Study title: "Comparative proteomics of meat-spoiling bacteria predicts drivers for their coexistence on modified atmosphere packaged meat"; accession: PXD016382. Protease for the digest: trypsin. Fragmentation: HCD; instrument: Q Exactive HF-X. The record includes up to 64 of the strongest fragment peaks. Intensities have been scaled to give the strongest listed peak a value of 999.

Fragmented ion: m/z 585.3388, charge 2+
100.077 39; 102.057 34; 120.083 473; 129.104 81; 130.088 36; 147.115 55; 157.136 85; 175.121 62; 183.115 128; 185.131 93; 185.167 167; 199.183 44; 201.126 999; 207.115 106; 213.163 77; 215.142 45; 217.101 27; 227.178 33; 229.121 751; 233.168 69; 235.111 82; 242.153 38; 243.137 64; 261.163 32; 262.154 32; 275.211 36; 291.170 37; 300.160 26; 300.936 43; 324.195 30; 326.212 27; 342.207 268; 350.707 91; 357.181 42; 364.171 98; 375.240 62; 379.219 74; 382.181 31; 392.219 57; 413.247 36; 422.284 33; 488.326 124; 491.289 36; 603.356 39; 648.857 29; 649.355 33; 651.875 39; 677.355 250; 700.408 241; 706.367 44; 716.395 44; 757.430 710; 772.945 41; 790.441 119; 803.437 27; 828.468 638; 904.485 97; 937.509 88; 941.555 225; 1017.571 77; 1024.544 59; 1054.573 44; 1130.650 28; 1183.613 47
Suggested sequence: DILAGPDILSR (near certain, 99%)
PTMs: none; Molecular formula: C51H88N14O17; Theoretical neutral mass: 1168.6452 Da; Mass error: +15.3 ppm; Matched intensity: 61%; Cleavages seen: 9 of 10; From protein: Ribonuclease J (rnj, A0AAW9K8Y8); Taxon: Carnobacterium maltaromaticum; Precursor neutral mass: 1168.663 Da; Stretches of unproven order: D1-I2
Fragment annotation: 157.136 = internal-LA-CO, 175.121 = y1, 185.131 = internal-LA, 199.183 = internal-IL-CO, 201.126 = a2, 227.178 = internal-IL, 229.121 = b2, 242.153 = internal-LAG, 262.154 = y2, 324.195 = b3-H2O, 342.207 = b3, 350.707 = y6^2+, 375.240 = y3, 379.219 = y7^2+, 413.247 = b4, 488.326 = y4, 603.356 = y5, 700.408 = y6, 757.430 = y7, 828.468 = y8, 941.555 = y9